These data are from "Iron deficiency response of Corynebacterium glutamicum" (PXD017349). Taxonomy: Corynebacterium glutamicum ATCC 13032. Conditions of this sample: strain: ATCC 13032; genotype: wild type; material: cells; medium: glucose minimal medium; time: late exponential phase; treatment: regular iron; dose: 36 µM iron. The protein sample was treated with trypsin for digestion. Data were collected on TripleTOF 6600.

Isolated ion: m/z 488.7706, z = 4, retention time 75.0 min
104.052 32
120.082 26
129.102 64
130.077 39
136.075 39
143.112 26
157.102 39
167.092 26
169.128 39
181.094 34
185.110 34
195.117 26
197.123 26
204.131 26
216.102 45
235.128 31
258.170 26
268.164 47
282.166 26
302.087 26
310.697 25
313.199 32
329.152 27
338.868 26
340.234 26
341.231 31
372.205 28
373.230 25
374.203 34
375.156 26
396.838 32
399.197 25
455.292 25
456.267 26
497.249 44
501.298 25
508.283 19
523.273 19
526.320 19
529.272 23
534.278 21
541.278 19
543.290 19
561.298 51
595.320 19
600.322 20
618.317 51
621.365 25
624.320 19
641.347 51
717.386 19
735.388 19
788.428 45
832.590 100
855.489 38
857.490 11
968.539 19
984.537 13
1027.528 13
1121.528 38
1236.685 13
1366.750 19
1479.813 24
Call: KAGTPWVLDPVAVGGLSER [90%]
Formula: C88H142N24O26
Precursor error: +0.3 ppm
Share of listed intensity explained: 18%
Cleavages seen: 6 of 18
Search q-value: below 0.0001
Species: Corynebacterium glutamicum
Residues whose order the peaks leave open: K1-W6, V7-D9, P10-V11, G15-R19
Peak assignments: y5 = 561.30, y6 = 618.32, b6 = 641.35, y8 = 788.43, y14-H2O = 1479.81, y5-H2O = 543.29, y7 = 717.39, y11-H2O^2+ = 541.28, b6-NH3 = 624.32, b9 = 968.54, y10 = 984.54